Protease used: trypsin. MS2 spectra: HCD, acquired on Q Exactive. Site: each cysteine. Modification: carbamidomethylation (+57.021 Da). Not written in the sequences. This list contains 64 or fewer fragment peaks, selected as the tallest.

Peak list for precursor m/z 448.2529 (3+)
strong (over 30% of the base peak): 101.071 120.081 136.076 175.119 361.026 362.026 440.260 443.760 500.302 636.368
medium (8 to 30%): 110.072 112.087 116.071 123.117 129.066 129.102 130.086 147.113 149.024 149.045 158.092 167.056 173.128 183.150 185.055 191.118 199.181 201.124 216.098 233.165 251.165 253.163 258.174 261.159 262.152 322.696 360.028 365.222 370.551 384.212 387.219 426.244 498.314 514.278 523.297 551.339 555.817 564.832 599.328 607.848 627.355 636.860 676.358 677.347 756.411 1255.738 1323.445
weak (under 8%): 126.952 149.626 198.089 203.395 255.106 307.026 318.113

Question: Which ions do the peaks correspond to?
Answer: 175.119 = y1 | 258.174 = y4^2 | 322.696 = y5^2 | 387.219 = y6^2 | 443.760 = y7^2 | 500.302 = y8^2 | 607.848 = y10^2 | 129.066 = b2 | 216.098 = b3 | 158.092 = y1-17 | 498.314 = y4-17 | 627.355 = y5-17 | 555.817 = y9-17^2 | 198.089 = b3-18 | 101.071 = a2 | 112.087 = Imm-R-17

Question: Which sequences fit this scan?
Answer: AGSQLLEEALRR
Match confidence: very high